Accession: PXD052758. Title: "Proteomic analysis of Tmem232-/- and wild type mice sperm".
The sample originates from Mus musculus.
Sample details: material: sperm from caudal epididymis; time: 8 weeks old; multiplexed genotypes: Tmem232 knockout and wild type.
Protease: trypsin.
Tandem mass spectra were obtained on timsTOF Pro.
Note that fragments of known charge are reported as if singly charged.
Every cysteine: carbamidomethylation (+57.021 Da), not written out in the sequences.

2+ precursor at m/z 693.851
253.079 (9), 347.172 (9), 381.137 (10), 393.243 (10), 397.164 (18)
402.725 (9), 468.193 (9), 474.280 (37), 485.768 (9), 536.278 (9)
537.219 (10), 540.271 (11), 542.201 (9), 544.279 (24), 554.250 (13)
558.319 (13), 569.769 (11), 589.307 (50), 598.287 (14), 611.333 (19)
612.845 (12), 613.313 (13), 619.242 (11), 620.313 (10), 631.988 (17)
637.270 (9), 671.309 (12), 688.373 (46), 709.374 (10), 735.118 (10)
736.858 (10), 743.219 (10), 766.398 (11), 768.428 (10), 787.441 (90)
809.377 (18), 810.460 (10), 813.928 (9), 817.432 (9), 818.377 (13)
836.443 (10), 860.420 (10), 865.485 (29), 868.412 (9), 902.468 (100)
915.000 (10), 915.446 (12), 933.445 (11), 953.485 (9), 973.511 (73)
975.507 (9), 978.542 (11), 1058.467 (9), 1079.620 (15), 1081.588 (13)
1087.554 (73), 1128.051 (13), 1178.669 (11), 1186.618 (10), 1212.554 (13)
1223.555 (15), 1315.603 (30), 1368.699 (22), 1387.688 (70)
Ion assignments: y3+ 474.280, y4+ 589.307, y5+ 688.373, y6+ 787.441, y7+ 902.468, y8+ 973.511, y9+ 1087.554, y9++ 544.279, y10+ 1186.618
First choice: AEVNADVVDWIR 0.99
Modified residues: none; Share of listed intensity explained: 41%; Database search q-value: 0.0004; Organism: Mus musculus; Observed mass: 1385.687 Da; Specificity: one end was not made by the enzyme; Stretches of unproven order: A1-E2, W10-R12